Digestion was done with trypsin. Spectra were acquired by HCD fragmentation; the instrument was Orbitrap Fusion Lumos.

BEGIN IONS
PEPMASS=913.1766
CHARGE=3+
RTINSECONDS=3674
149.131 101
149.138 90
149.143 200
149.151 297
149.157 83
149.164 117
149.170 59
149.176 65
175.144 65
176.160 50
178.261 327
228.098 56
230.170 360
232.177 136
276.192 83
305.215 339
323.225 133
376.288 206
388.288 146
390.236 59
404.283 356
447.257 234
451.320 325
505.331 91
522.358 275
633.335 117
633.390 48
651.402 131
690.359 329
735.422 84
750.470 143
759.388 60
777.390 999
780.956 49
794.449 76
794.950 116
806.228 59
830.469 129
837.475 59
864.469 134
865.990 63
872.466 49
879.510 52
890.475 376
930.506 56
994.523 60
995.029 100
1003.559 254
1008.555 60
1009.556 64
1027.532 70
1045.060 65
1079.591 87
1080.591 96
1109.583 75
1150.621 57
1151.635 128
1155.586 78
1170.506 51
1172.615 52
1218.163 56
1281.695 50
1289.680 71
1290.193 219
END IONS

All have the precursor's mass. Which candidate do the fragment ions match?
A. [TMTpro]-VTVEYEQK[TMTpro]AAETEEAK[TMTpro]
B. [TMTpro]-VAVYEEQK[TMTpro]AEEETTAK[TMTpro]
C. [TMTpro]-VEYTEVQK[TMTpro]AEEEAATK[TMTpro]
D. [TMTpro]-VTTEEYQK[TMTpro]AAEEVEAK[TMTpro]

D: [TMTpro]-VTTEEYQK[TMTpro]AAEEVEAK[TMTpro]. Ion matches (b and y): 5 for A, 3 for B, 2 for C and 16 for D.

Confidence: 99%
Identified fragments:
305.215,cleaved tag
376.288,a(1)
404.283,b(1)
451.320,y(1)
505.331,b(2)
522.358,y(2)
633.390,y(3)-H2O
651.402,y(3)
735.422,b(4)
750.470,y(4)
794.449,b(8)^2
794.950,b(8)^2 13C
864.469,b(5)
879.510,y(5)
994.523,b(12)^2
995.029,b(12)^2 13C
1008.555,y(6)
1009.556,y(6) 13C
1027.532,b(6)
1079.591,y(7)
1080.591,y(7) 13C
1150.621,y(8)
1155.586,b(7)